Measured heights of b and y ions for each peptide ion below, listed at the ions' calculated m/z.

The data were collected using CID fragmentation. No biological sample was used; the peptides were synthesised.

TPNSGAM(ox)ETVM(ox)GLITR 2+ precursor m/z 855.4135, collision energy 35
276.167	22	y2
313.151	5	b3
389.251	43	y3
400.183	19	b4
457.204	8	b5
502.335	9	y4
518.279	2	y9(2+)
528.241	19	b6
559.356	58	y5
591.797	8	y10(2+)
627.315	13	y11(2+)
655.826	8	y12(2+)
675.277	8	b7
699.342	27	y13(2+)
706.392	76	y6
756.363	76	y14(2+)
804.890	55	y15(2+)
805.460	100	y7
905.367	7	b9
906.508	59	y8
1004.435	20	b10
1035.550	64	y9
1151.471	19	b11
1182.586	67	y10
1208.492	7	b12
1253.623	32	y11
1310.644	57	y12
1321.576	20	b13
1397.676	43	y13
1434.660	24	b14
1511.719	15	y14
1535.708	10	b15
1608.772	1	y15

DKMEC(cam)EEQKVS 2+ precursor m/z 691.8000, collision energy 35
205.118	1	y2
244.129	4	b2
333.213	4	y3
360.182	1	y6(2+)
375.170	4	b3
397.146	1	b6(2+)
440.197	1	y7(2+)
461.272	4	y4
461.668	4	b7(2+)
504.212	7	b4
570.239	2	y9(2+)
589.744	11	b9(2+)
590.314	10	y5
634.286	30	y10(2+)
639.279	100	b10(2+)
664.243	10	b5
719.357	2	y6
793.286	7	b6
879.388	8	y7
922.328	12	b7
1008.430	6	y8
1050.387	24	b8
1139.471	13	y9
1178.482	14	b9
1267.566	1	y10
1277.550	1	b10

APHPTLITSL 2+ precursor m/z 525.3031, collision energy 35
169.097	1	b2
219.134	35	y2
306.156	5	b3
309.174	1	b6(2+)
320.182	25	y3
365.716	2	b7(2+)
403.209	7	b4
416.240	8	b8(2+)
433.266	10	y4
459.756	100	b9(2+)
504.257	8	b5
546.350	5	y5
617.341	13	b6
647.397	1	y6
730.425	63	b7
744.450	6	y7
831.472	57	b8
881.509	1	y8
918.504	27	b9
978.562	1	y9

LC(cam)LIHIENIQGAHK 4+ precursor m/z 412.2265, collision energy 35
138.082	1	y4(3+)
147.113	2	y1
178.108	1	y3(2+)
206.619	1	y4(2+)
256.477	1	y7(3+)
270.648	2	y5(2+)
274.122	10	b2
284.172	9	y2
299.491	1	y8(3+)
319.178	4	b5(2+)
327.190	3	y6(2+)
337.186	2	y9(3+)
355.209	3	y3
382.872	8	y10(3+)
384.212	3	y7(2+)
387.206	4	b3
420.567	2	y11(3+)
440.241	3	b7(2+)
448.733	3	y8(2+)
458.261	63	y12(3+)
497.263	27	b8(2+)
500.290	8	b4
500.598	8	b13(3+)
511.605	100	y13(3+)
540.289	23	y5
553.805	14	b9(2+)
573.804	12	y10(2+)
617.834	1	b10(2+)
637.349	3	b5
646.345	1	b11(2+)
653.373	1	y6
681.864	1	b12(2+)
686.888	1	y12(2+)
750.393	1	b13(2+)
750.433	1	b6
767.416	1	y7
879.476	1	b7
896.458	1	y8
993.519	5	b8
1009.543	1	y9
1106.603	1	b9